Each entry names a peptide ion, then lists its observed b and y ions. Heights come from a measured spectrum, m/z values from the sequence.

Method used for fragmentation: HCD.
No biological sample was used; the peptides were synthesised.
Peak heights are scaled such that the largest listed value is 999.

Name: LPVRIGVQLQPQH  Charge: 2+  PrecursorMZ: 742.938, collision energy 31
156.077 | 669 [y1] / 211.144 | 10 [b2] / 284.135 | 40 [y2] / 381.188 | 779 [y3] / 432.277 | 100 [b8^2+] / 466.314 | 50 [b4]
488.819 | 30 [b9^2+] / 552.848 | 70 [b10^2+] / 579.398 | 20 [b5] / 622.331 | 20 [y5] / 636.419 | 20 [b6] / 665.404 | 10 [b12^2+]
686.396 | 50 [y12^2+] / 735.488 | 70 [b7] / 750.389 | 20 [y6] / 863.546 | 110 [b8] / 906.479 | 30 [y8] / 976.630 | 170 [b9]
1104.689 | 999 [b10] / 1329.800 | 260 [b12]

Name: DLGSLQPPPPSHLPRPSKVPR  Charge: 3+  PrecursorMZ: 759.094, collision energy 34
175.119 | 80 [y1] / 229.118 | 140 [b2] / 272.172 | 50 [y2] / 286.140 | 90 [b3] / 373.172 | 120 [b4] / 614.314 | 40 [b6]
683.420 | 30 [y6] / 685.904 | 50 [y12^2+] / 734.431 | 280 [y13^2+] / 782.957 | 380 [y14^2+] / 831.484 | 999 [y15^2+] / 895.513 | 40 [y16^2+]
936.574 | 20 [y8] / 1467.854 | 30 [y13]

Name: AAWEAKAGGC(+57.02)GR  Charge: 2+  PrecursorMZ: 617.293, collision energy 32
143.081 | 60 [b2] / 175.119 | 40 [y1] / 232.140 | 30 [y2] / 329.161 | 260 [b3] / 353.177 | 70 [y7^2+] / 388.695 | 130 [y8^2+]
392.171 | 20 [y3] / 449.193 | 70 [y4] / 453.217 | 120 [y9^2+] / 458.203 | 260 [b4] / 506.214 | 529 [y5] / 529.241 | 100 [b5]
530.237 | 20 [b11^2+] / 546.256 | 589 [y10^2+] / 577.251 | 999 [y6] / 581.775 | 190 [y11^2+] / 657.336 | 40 [b6] / 705.346 | 619 [y7]
728.373 | 100 [b7] / 776.383 | 849 [y8] / 905.426 | 440 [y9] / 1091.505 | 80 [y10]

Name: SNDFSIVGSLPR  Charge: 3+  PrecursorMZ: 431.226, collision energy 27
175.119 | 70 [y1] / 202.082 | 110 [b2] / 272.172 | 160 [y2] / 314.692 | 10 [y6^2+] / 317.109 | 160 [b3] / 385.256 | 20 [y3]
464.178 | 90 [b4] / 472.288 | 70 [y4] / 529.309 | 999 [y5] / 551.210 | 180 [b5] / 628.378 | 440 [y6] / 664.294 | 80 [b6]
741.462 | 20 [y7] / 828.494 | 20 [y8]

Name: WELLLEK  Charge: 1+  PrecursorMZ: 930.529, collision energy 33
147.113 | 110 [y1] / 276.155 | 150 [y2] / 316.129 | 889 [b2] / 389.239 | 360 [y3] / 429.213 | 999 [b3] / 502.324 | 270 [y4]
542.297 | 330 [b4] / 615.408 | 240 [y5] / 655.381 | 90 [b5] / 744.450 | 70 [y6] / 784.424 | 60 [b6]

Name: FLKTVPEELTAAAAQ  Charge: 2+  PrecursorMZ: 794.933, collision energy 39
147.076 | 999 [y1] / 218.114 | 539 [y2] / 261.160 | 100 [b2] / 289.151 | 60 [y3] / 360.188 | 20 [y4] / 389.255 | 70 [b3]
408.237 | 40 [b7^2+] / 472.758 | 110 [b8^2+] / 490.302 | 170 [b4] / 529.300 | 30 [b9^2+] / 579.824 | 60 [b10^2+] / 589.371 | 280 [b5]
815.466 | 90 [b7] / 944.509 | 250 [b8] / 1057.593 | 40 [b9]

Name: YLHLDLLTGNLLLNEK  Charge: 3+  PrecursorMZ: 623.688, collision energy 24
147.113 | 30 [y1] / 276.155 | 50 [y2] / 277.155 | 30 [b2] / 308.687 | 20 [y5^2+] / 365.229 | 40 [y6^2+] / 378.208 | 30 [b6^2+]
390.198 | 260 [y3] / 414.214 | 40 [b3] / 422.250 | 30 [y7^2+] / 434.750 | 50 [b7^2+] / 450.761 | 30 [y8^2+] / 485.274 | 140 [b8^2+]
501.285 | 140 [y9^2+] / 503.282 | 709 [y4] / 513.785 | 30 [b9^2+] / 527.298 | 20 [b4] / 557.827 | 10 [y10^2+] / 570.806 | 200 [b10^2+]
616.366 | 999 [y5] / 627.348 | 320 [b11^2+] / 642.325 | 80 [b5] / 683.890 | 40 [b12^2+] / 729.451 | 250 [y6] / 740.432 | 10 [b13^2+]
755.409 | 490 [b6] / 796.954 | 10 [y14^2+] / 797.454 | 10 [b14^2+] / 843.493 | 200 [y7] / 868.493 | 420 [b7] / 900.515 | 330 [y8]
969.540 | 90 [b8] / 1001.563 | 250 [y9] / 1026.562 | 60 [b9] / 1140.605 | 200 [b10] / 1253.689 | 50 [b11]

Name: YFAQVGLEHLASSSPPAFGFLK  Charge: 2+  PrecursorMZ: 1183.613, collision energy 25
260.197 | 70 [y2] / 311.139 | 60 [b2] / 407.265 | 60 [y3] / 464.287 | 310 [y4] / 510.235 | 140 [b4] / 609.303 | 150 [b5]
611.355 | 220 [y5] / 779.445 | 180 [y7] / 876.498 | 999 [y8] / 879.465 | 160 [y17^2+] / 908.451 | 220 [b8] / 928.999 | 280 [y18^2+]
963.530 | 240 [y9] / 993.028 | 170 [y19^2+] / 1028.547 | 270 [y20^2+] / 1045.510 | 320 [b9] / 1050.562 | 170 [y10] / 1054.018 | 130 [b20^2+]
1110.560 | 170 [b21^2+] / 1137.594 | 440 [y11] / 1158.594 | 440 [b10] / 1208.631 | 539 [y12] / 1229.631 | 410 [b11] / 1316.663 | 170 [b12]
1321.715 | 210 [y13] / 1403.695 | 140 [b13] / 1458.774 | 320 [y14] / 1490.727 | 370 [b14] / 1587.817 | 250 [y15] / 1755.870 | 60 [b17]
1757.922 | 240 [y17]